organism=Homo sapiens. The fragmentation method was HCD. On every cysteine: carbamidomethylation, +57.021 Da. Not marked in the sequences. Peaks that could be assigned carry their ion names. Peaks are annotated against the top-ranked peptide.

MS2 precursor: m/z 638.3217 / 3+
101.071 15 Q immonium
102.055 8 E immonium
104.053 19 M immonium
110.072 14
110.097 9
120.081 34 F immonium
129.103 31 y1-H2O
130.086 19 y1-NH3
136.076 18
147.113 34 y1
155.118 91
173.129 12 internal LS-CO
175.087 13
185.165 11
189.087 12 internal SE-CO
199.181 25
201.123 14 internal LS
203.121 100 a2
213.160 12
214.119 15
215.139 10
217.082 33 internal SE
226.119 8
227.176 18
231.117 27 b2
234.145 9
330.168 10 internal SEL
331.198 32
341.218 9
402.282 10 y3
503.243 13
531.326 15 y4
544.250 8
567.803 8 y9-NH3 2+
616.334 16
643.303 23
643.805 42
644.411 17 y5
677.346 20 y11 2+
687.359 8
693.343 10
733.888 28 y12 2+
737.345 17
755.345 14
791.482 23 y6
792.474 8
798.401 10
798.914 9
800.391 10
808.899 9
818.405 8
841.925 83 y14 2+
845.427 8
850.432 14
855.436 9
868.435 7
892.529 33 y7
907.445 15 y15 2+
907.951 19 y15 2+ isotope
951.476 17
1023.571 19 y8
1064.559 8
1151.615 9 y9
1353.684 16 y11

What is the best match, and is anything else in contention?
VMSELSDQMTFIERVK
ID confidence: 0.99
Close rivals: n/a

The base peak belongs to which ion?
The ion observed at m/z 203.121 is a2. It represents the first 2 residues (VM), charge 1+, minus CO.